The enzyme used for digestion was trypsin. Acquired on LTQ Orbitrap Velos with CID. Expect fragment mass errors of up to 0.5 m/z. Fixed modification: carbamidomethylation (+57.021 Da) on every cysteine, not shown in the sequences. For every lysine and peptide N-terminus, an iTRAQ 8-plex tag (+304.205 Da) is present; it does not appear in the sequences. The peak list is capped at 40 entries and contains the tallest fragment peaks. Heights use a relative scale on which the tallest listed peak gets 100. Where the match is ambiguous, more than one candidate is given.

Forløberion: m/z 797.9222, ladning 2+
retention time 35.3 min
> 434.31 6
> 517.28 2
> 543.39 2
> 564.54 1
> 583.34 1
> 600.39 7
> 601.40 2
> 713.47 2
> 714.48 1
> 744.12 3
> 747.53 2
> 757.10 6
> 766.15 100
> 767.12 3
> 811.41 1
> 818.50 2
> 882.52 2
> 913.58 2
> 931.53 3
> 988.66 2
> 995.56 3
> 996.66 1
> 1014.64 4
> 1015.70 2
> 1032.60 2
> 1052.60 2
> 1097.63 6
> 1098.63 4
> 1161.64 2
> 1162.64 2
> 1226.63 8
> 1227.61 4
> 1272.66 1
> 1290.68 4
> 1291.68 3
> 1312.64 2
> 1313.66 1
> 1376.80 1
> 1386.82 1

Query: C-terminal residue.
Arginine, R.

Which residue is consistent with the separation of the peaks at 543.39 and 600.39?
The peaks are 57.00 apart, matching glycine (G) with residue mass 57.02.

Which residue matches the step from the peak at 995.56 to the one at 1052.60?
Gap 57.04: glycine (G), residue mass 57.02.

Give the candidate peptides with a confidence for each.
EM(+15.99)TEALGPGTIR
Estimated probability: 0.99
Other possibilities: none close

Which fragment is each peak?
543.39 = y5 | 600.39 = y6 | 713.47 = y7 | 913.58 = y9 | 1014.64 = y10 | 1161.64 = y11 | 434.31 = b1 | 811.41 = b4 | 995.56 = b6 | 1052.60 = b7 | 1290.68 = b10-NH3 | 601.40 = y6 M+1 | 714.48 = y7 M+1 | 1015.70 = y10 M+1 | 1162.64 = y11 M+1 | 1291.68 = b10-NH3 M+1

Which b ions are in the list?
b1, b4, b6 and b7.